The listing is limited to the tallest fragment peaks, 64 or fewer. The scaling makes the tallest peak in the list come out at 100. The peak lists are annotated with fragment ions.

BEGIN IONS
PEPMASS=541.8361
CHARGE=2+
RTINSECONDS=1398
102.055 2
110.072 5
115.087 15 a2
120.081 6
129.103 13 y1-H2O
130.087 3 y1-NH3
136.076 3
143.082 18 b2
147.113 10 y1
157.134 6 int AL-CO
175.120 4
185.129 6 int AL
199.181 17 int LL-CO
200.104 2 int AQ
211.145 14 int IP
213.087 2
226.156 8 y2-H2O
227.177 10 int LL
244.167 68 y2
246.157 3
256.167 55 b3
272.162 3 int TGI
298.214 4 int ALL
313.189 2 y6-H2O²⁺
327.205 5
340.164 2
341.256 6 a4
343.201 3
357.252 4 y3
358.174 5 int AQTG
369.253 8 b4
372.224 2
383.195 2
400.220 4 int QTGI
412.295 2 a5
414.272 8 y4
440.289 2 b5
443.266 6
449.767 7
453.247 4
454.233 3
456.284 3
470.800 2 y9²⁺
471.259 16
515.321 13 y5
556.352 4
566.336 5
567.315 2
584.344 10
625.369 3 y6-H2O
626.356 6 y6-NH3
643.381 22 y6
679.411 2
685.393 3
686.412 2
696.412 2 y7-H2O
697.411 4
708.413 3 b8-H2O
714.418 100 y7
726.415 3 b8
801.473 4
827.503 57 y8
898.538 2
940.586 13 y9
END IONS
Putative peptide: AALLAQTGIPK [almost certain, 99%]
Molecular formula: C49H87N13O14
Calculated mass: 1081.6495 Da
Mass error: +7.5 ppm
Intensity explained: 82%
Bond coverage: 9 of 10
Source protein: DRTGG domain-containing protein (DVU_3031, Q726S5)
Location: 349-359
Neutral mass: 1081.658 Da
Order taken from the database: none

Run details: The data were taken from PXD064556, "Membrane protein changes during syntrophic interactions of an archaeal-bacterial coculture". Species in the dataset: Nitratidesulfovibrio vulgaris str. Hildenborough and Methanococcus maripaludis S2. Conditions of this sample: material: whole cells; medium: CCMA medium, anaerobic, 37 °C; time: stationary phase. The protein sample was treated with trypsin for digestion. Peptides were fragmented with HCD and the spectra were recorded on Orbitrap Exploris 480.